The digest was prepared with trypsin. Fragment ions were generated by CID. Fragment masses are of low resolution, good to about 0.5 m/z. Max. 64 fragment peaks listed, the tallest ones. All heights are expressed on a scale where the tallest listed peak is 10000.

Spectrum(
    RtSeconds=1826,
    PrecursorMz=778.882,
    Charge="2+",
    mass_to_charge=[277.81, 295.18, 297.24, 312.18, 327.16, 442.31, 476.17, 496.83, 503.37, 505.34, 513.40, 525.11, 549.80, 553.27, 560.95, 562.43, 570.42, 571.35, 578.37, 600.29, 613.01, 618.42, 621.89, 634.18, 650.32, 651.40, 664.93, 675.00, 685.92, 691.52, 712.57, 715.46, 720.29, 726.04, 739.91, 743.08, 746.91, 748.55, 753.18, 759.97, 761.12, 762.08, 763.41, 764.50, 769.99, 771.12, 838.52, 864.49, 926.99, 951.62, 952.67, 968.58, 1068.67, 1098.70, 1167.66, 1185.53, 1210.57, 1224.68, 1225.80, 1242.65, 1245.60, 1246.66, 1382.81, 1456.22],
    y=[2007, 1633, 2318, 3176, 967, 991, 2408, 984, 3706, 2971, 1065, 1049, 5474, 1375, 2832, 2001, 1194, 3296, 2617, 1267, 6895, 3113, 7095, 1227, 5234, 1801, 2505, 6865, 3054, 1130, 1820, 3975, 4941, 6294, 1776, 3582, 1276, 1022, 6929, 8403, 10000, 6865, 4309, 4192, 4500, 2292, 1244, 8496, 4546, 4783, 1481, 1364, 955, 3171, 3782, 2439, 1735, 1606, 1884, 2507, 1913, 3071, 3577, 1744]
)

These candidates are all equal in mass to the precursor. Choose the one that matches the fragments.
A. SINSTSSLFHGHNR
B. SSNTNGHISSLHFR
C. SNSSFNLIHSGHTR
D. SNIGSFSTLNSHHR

Best fit: D
Matching b and y ions: 6 for A, 7 for B, 2 for C and 14 for D.

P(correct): 0.99
Matched peaks:
295.18 y(2)-17
297.24 b(3)-18
312.18 y(2)
442.31 b(5)-17
549.80 y(9)^2+
578.37 a(6)
621.89 y(11)^2+
650.32 y(5)
651.40 y(5) 13C
763.41 y(6)
769.99 parent-18^2+
864.49 y(7)
951.62 y(8)
952.67 y(8) 13C
1098.70 y(9)
1185.53 y(10)
1224.68 y(11)-18
1242.65 y(11)
1245.60 b(12)
1382.81 b(13)